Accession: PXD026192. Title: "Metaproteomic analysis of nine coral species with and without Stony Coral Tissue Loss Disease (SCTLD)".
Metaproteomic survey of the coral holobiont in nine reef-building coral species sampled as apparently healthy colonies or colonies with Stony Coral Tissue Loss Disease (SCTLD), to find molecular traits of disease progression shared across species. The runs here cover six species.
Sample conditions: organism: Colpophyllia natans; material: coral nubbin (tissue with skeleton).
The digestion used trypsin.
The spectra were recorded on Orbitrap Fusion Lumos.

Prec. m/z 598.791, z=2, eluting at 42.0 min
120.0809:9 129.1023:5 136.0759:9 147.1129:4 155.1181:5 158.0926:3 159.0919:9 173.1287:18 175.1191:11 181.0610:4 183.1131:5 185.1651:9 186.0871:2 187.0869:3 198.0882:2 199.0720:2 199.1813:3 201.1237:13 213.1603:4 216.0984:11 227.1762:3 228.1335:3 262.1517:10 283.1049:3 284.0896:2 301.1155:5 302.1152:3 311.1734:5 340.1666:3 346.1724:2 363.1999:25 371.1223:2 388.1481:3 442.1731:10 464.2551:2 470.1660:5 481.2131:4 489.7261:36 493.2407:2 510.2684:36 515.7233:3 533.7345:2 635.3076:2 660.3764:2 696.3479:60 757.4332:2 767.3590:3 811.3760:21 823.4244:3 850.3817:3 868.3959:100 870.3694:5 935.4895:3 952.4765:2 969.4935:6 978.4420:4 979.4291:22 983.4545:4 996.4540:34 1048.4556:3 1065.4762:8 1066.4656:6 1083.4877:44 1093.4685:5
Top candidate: LSQGDWFTSR (very strong, 99%)
Chemical formula: C53H77N15O17
Share of listed intensity explained: 80%
Backbone bonds with an ion: 9 of 9
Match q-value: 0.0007
Observed mass: 1195.567 Da
Residues the ladder does not order: none
Fragment ions: 868.3959 (y7); 696.3479 (y5); 1083.4877 (y9); 489.7261 (y8-18^2); 510.2684 (y4); 996.4540 (y8); 363.1999 (y3); 979.4291 (y8-17); 811.3760 (y6); 173.1287 (a2); 201.1237 (b2); 175.1191 (y1); 216.0984 (int(SQ)); 262.1517 (y2); 120.0809 (imm(F)); 159.0919 (imm(W)); 1065.4762 (y9-18); 1066.4656 (y9-17); 311.1734 (b3-18); 183.1131 (b2-18); 301.1155 (int(QGD)); 978.4420 (y8-18); 340.1666 (y5-17^2); 158.0926 (y1-17); 388.1481 (int(SQGD)); 850.3817 (y7-18); 302.1152 (int(DW)); 533.7345 (y9-17^2); 198.0882 (int(SQ-18)); 493.2407 (y4-17); 186.0871 (int(QG)); 346.1724 (y3-17)